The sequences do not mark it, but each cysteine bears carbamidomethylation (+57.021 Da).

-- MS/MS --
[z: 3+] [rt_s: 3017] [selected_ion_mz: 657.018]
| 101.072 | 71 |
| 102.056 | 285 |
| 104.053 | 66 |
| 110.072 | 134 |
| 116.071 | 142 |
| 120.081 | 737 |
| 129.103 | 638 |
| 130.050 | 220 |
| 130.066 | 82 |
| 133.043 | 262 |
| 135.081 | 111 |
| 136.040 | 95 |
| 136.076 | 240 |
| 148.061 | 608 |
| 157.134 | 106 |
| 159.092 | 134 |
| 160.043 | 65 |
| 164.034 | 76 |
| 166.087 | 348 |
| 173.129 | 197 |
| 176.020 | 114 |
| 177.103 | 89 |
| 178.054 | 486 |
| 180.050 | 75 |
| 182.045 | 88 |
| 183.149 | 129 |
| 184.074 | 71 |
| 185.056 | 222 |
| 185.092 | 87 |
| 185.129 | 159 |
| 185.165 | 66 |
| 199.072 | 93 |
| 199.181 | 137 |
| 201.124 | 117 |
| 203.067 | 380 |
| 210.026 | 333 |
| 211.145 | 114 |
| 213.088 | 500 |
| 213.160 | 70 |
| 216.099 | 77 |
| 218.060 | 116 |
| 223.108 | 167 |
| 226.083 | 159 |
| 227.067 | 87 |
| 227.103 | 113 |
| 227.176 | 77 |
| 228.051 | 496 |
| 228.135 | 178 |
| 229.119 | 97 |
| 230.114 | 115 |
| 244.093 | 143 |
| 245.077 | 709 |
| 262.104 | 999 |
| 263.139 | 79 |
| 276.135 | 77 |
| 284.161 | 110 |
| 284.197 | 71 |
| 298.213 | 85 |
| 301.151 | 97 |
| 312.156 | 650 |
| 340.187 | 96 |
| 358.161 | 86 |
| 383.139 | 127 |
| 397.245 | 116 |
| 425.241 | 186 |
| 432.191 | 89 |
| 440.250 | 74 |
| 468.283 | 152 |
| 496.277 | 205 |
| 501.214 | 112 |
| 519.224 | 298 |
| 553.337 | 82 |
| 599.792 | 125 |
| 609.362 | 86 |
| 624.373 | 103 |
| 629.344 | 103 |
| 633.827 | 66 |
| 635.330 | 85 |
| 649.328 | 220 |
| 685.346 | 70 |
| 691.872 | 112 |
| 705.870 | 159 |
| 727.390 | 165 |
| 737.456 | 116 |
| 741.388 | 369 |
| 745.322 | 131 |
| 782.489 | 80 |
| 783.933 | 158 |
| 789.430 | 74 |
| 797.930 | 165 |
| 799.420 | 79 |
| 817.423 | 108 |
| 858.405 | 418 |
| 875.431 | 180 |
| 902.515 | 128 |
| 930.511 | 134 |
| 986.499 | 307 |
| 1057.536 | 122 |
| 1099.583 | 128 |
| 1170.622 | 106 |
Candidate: KGDMSPELKPDVLALINE
Confidence: 0.99
Molecular formula: C86H145N21O29S | Matched intensity: 39% | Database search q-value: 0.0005 | Observed mass: 1968.032 Da
Peak assignments:
262.104	y2
245.077	y2-NH3
312.156	int. PDV
148.061	y1
858.405	b8
741.388	b14 2+
986.499	b9
519.224	b5
102.056	imm(E)
130.050	y1-H2O
649.328	b12 2+
496.277	int. PDVLA
425.241	int. PDVL
797.930	b15 2+
705.870	b13 2+
468.283	int. PELK
244.093	y2-H2O
745.322	b7
599.792	b11 2+
501.214	b5-H2O
301.151	b3
340.187	int. PEL
432.191	b4
609.362	int. PDVLAL
358.161	y3-NH3
298.213	int. LAL
440.250	int. KPDV
284.197	int. VLA
104.053	imm(M)

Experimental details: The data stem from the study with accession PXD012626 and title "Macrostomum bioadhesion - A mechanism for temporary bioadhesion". The sample analysed here came from Macrostomum lignano. The protease here was Lys-N. Instrument and fragmentation method: Q Exactive, HCD.